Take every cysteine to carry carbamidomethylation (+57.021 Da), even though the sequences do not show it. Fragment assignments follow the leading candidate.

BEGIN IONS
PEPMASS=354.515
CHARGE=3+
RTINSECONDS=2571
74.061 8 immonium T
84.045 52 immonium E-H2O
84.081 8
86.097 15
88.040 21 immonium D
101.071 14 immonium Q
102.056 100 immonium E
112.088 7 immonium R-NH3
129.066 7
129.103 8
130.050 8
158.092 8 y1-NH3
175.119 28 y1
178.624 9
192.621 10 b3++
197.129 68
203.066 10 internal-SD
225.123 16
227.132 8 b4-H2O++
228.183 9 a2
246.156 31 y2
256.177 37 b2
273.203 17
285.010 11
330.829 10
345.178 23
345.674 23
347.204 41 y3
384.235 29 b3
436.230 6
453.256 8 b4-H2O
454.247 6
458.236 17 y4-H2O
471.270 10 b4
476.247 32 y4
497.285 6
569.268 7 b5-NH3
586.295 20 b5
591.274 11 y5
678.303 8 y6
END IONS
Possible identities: {"RVQSDETAR": "secure"}
Molecular formula: C41H72N16O17
Calculated monoisotopic mass: 1060.5261 Da
Bonds covered: 7 of 8
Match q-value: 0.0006
Neutral mass: 1060.523 Da
Order taken from the database: R1-V2

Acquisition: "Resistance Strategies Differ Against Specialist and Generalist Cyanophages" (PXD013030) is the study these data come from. The sample: organism: Synechococcus; treatment: cyanophage infection. The protease here was trypsin. Instrument: Q Exactive; fragmentation: HCD.